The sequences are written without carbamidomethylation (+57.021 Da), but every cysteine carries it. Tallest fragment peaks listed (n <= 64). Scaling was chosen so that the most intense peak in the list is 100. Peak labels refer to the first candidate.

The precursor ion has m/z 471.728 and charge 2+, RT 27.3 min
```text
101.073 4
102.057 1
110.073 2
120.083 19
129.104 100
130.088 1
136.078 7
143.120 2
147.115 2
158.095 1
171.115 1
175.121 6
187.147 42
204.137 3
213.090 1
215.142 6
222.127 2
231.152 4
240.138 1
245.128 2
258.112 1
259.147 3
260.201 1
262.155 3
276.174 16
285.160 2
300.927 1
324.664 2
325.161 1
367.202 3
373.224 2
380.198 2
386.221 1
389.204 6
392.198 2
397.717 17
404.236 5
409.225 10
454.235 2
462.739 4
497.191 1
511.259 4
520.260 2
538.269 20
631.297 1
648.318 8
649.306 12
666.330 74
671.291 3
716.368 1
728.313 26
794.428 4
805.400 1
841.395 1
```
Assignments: 147.115 = y1 | 204.137 = y2 | 367.202 = y3 | 454.235 = y4 | 511.259 = y5 | 671.291 = y6 | 728.313 = y7 | 841.395 = y8 | 215.142 = b2 | 129.104 = y1-H2O | 130.088 = y1-NH3 | 187.147 = a2 | 136.078 = immonium Y
Best match: TLGCGSYGK 0.99
Modifications: only the fixed ones
Matched intensity: 44%
Backbone bonds with an ion: 8 of 8
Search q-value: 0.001
Peptide ends: one end was not made by the enzyme

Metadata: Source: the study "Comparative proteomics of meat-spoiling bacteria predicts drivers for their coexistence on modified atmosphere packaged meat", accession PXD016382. Recorded for this sample: material: bacterial cells; medium: meat simulation medium; time: exponential growth phase. Digestion enzyme: trypsin. Fragmentation was carried out by HCD, with Q Exactive HF-X as the instrument.